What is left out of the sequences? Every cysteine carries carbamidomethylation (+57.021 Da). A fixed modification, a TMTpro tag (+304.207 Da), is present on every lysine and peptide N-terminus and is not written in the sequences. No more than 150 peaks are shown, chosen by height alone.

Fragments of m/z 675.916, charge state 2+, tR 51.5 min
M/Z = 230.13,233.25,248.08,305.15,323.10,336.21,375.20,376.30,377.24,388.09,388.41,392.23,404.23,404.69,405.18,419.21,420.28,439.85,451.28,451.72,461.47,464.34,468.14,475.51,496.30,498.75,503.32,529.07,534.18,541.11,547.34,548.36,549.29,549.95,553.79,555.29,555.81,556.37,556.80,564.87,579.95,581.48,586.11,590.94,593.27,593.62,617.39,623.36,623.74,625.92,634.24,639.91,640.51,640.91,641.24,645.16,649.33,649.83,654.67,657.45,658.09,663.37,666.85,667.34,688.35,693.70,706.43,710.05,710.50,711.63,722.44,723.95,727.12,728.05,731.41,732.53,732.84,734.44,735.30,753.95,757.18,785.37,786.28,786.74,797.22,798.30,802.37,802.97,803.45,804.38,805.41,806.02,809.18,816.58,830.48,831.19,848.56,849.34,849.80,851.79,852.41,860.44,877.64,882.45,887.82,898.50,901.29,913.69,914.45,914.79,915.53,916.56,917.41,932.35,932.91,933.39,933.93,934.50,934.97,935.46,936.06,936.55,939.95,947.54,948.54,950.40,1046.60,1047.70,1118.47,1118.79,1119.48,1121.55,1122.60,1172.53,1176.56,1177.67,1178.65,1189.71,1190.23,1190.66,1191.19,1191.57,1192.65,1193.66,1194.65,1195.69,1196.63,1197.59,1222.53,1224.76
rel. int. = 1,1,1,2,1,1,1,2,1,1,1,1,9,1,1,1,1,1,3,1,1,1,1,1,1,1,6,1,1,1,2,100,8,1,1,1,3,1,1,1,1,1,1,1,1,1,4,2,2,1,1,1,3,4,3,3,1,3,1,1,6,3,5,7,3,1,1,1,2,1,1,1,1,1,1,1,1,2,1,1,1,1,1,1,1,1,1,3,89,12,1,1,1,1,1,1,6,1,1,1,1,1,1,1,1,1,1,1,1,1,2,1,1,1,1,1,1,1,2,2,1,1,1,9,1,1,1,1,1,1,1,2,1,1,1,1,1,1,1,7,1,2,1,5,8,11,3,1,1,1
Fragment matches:
- 451.28: y1
- 548.36: y2
- 663.37: y3
- 848.56: y5
- 947.54: y6
- 404.23: b1
- 503.32: b2
- 617.39: b3
- 688.35: b4
- 803.45: b5
- 376.30: a1
- 666.85: precursor-H2O 2+
- 549.29: y2 M+1
- 804.38: b5 M+1
- 948.54: y6 M+1
Best match: VVNADPK (high, 99%)
Chemical formula: C48[13C]14H105N11[15N]4O17
Calculated monoisotopic mass: 1349.8164 Da
Matched intensity: 63%
Observed mass: 1349.817 Da
Order taken from the database: none

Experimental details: Source species: Streptomyces formicae. Recorded for this sample: material: whole-cell biomass; medium: SFM agar; time: 5 days growth. Peptides were produced with trypsin as the protease. Fragmentation was carried out by CID, with Orbitrap Eclipse as the instrument. Fragments were measured at unit resolution, so match them within 0.5 m/z.